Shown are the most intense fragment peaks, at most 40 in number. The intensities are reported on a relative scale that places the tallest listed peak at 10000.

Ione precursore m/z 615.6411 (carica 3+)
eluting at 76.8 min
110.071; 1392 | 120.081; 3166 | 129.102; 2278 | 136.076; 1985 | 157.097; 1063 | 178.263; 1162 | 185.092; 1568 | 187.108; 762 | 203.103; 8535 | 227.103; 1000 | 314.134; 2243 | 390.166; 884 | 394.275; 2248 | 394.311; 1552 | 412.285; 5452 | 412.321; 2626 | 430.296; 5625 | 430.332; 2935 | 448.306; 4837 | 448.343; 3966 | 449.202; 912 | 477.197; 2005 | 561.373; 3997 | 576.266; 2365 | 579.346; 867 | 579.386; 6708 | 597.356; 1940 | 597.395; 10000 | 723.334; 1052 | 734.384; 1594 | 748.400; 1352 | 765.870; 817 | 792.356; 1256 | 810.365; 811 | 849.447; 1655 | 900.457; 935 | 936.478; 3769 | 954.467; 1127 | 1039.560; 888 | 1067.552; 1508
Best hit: SPEYVFSVSTFRELPS [high]
Modified residues: none | Protein match: Collagen alpha-3(VI) chain (COL6A3, P12111) | Location: 1384-1399 | Protein's organism: Homo sapiens | Measured neutral mass: 1843.901 Da | Order not shown by the fragments: S1-P2, F11-L14, P15-S16
Fragment matches:
110.071; 1392 n/a | 120.081; 3166 immonium F | 129.102; 2278 n/a | 136.076; 1985 immonium Y | 157.097; 1063 a2 | 178.263; 1162 n/a | 185.092; 1568 b2 | 187.108; 762 n/a | 203.103; 8535 y2 | 227.103; 1000 n/a | 314.134; 2243 b3 | 390.166; 884 internal PEY | 394.275; 2248 n/a | 394.311; 1552 n/a | 412.285; 5452 n/a | 412.321; 2626 n/a | 430.296; 5625 n/a | 430.332; 2935 n/a | 448.306; 4837 n/a | 448.343; 3966 n/a | 449.202; 912 a4 | 477.197; 2005 b4 | 561.373; 3997 n/a | 576.266; 2365 b5 | 579.346; 867 n/a | 579.386; 6708 n/a | 597.356; 1940 n/a | 597.395; 10000 n/a | 723.334; 1052 b6 | 734.384; 1594 n/a | 748.400; 1352 y6 | 765.870; 817 n/a | 792.356; 1256 b7-H2O | 810.365; 811 b7 | 849.447; 1655 y7 | 900.457; 935 n/a | 936.478; 3769 y8 | 954.467; 1127 n/a | 1039.560; 888 n/a | 1067.552; 1508 n/a

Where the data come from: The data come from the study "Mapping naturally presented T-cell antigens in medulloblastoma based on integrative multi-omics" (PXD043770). The sample was sourced from Homo sapiens. Sample details: material: brain tumor tissue; clinical group: medulloblastoma; extract: HLA class II immunoprecipitation (Tü39 and L243). Sample preparation did not include digestion with a protease. Mass spectrometer: Orbitrap Fusion Lumos. Fragmentation method: HCD.